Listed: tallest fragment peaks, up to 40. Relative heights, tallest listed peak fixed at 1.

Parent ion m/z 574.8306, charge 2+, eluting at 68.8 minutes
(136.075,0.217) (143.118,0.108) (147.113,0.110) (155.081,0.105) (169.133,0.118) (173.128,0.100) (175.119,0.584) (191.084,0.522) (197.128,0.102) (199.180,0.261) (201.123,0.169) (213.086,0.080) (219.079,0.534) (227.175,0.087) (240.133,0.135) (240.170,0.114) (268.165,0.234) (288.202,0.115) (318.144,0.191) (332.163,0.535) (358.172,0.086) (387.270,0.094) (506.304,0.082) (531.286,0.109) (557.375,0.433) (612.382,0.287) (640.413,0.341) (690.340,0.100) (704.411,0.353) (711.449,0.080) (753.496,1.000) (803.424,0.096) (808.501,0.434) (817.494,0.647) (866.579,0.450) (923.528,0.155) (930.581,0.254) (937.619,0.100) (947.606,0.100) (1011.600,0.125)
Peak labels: y7-64 (753.496), y7 (817.494), y1 (175.119), b3 (332.163), b2 (219.079), a2 (191.084), y8-64 (866.579), y5 (557.375), y6 (704.411), y6-64 (640.413), IL-28 internal (199.180), y8 (930.581), b3-64 (268.165), y2 (288.202), b2-64 (155.081), y9-64 (937.619), y3 (387.270), IL internal (227.175)
Suggested sequence: M(+15.99)AILM(+15.99)GLVIR, probability 99%
Formula: C50H93N13O13S2; Intensity explained: 68%; Backbone bonds with an ion: 7 of 9; Order not fixed by the main ion series: M1-A2, G6-L7

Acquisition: Enzyme: trypsin. Recorded on Q Exactive.